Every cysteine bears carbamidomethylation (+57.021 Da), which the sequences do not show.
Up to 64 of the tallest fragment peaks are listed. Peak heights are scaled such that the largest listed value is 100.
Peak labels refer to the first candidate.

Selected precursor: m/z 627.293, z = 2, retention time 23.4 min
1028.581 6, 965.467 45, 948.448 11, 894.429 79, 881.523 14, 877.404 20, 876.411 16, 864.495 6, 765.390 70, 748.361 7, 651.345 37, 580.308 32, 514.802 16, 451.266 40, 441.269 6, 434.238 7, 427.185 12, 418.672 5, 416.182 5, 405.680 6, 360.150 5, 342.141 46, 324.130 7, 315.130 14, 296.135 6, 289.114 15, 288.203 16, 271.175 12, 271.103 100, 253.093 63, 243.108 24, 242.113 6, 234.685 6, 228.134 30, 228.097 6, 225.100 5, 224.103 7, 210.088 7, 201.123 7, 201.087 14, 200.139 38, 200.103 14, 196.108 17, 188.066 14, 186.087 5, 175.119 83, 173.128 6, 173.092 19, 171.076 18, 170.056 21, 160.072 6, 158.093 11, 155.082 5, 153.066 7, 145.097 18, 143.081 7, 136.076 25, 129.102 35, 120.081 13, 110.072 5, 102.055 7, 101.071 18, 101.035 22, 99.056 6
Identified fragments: 175.119 [y1 +R] | 288.203 [y2 +L] | 451.266 [y3 +Y] | 580.308 [y4 +E] | 651.345 [y5 +A] | 765.390 [y6 +N] | 894.429 [y7 +E] | 965.467 [y8 +A] | 101.035 [b1 +[+43.0058]-G] | 188.066 [b2 +S] | 289.114 [b3 +T] | 360.150 [b4 +A] | 158.093 [y1-NH3] | 271.175 [y2-NH3] | 434.238 [y3-NH3] | 748.361 [y6-NH3] | 877.404 [y7-NH3] | 948.448 [y8-NH3] | 170.056 [b2-H2O] | 271.103 [b3-H2O] | 342.141 [b4-H2O] | 160.072 [a2] | 145.097 [internal-TA-CO] | 155.082 [internal-TA-H2O] | 173.092 [internal-TA] | 186.087 [internal-NA] | 201.087 [internal-AE] | 315.130 [internal-AEN] | 102.055 [imm E] | 136.076 [imm Y]
Top candidate: [+43.0058]-GSTAENAEYLR
Probability: 99%
Other candidates: none
Modified residues: carbamylation on the N-terminus | Elemental formula: C51H80N16O21 | Theoretical neutral mass: 1252.5684 Da | Bond coverage: 10 of 10 | Source protein: Epidermal growth factor receptor (EGFR, P00533) | Organism: Homo sapiens

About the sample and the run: Species sampled: Homo sapiens. Conditions of this sample: material: lung tissue; clinical group: lung squamous cell carcinoma tumor; method: label-free LC-MS/MS, Q Exactive, basic reversed-phase fractionation; fraction: bRPLC fraction 08. The protease used was trypsin. The method of fragmentation was HCD.